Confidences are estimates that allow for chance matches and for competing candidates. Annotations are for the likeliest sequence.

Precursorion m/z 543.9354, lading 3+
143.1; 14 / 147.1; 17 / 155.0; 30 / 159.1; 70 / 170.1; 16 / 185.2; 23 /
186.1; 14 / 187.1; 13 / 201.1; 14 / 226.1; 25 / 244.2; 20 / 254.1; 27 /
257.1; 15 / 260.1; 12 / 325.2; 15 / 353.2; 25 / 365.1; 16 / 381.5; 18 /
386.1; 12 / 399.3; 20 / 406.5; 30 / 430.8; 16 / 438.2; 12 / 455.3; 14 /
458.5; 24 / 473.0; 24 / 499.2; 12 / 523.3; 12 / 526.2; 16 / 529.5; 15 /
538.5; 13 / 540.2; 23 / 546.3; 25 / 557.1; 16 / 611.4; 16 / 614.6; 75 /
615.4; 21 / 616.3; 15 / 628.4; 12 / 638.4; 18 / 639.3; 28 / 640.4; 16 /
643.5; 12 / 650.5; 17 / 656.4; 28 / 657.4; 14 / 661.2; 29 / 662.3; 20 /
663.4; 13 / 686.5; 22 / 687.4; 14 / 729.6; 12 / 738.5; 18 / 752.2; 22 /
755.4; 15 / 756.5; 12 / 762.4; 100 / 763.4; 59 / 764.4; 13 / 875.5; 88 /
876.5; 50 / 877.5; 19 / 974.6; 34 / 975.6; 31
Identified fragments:
y1+ 147.1
y3+ 399.3
y4+ 546.3
y6+ 762.4
y7+ 875.5
y7++ 438.2
y8+ 974.6
y11++ 614.6
b6+ 656.4
b7+ 755.4
y2-H2O+ 244.2
b6-H2O+ 638.4
Imm-W 159.1
b6+ M+1 657.4
y6+ M+1 763.4
y7+ M+1 876.5
Assignment: WSEPGVVITDFHDK, near certain, 99%
Precursor mass error: +0.6 ppm; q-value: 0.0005; Source protein: cellulase (Ccel_0429, B8I5Z5); Protein's organism: Ruminiclostridium cellulolyticum; Residues the ladder does not order: W1-E3, P4-V6, T9-D10, H12-D13

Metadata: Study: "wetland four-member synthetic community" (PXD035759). Conditions of this sample: organism: Ruminiclostridium cellulolyticum + Desulfovibrio vulgaris + Methanospirillum hungatei + Methanosaeta concilii; strain: H10 + Hildenborough + JF-1 + GP6; material: cells (quad-culture cell pellet); medium: modified VM medium with 10 g/L cellulose. Proteolytic enzyme: trypsin. Peptides were fragmented with HCD and the spectra were recorded on LTQ Orbitrap Elite. Expect fragment mass errors of up to 0.5 m/z.